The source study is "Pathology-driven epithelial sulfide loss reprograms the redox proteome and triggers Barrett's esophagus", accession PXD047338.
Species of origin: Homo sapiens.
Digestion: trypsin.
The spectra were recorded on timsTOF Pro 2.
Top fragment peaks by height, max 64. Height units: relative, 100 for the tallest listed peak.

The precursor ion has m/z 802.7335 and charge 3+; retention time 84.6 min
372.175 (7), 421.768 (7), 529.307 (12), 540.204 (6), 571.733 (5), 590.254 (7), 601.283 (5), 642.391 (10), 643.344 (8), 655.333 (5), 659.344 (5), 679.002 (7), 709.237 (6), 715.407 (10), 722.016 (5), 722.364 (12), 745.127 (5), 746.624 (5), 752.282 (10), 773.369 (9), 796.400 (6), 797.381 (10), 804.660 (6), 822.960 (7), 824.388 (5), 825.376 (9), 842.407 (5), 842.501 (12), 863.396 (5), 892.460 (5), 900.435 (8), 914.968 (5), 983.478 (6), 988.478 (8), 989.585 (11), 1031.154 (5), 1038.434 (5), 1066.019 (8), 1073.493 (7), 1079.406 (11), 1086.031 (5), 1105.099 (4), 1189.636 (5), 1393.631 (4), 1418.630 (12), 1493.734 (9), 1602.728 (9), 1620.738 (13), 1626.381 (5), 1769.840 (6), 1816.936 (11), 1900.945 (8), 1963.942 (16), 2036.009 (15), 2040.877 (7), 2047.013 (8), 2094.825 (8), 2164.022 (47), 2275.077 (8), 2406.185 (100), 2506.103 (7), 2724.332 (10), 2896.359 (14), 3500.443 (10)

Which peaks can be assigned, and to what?
372.175 → b3
529.307 → y4
590.254 → b5
642.391 → y5
822.960 → y14²⁺
842.501 → y7
989.585 → y8
1079.406 → b10
1816.936 → y16
1963.942 → y17
2164.022 → y19
2275.077 → y20-H2O
2406.185 → prec

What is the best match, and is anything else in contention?
IEEAM(ox)DGSETPQLFTVLPEKR
Estimated probability: 99%
Competing matches: none close

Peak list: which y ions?
y4, y5, y7, y8, y14, y16, y17 and y19.

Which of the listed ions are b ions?
b3, b5 and b10.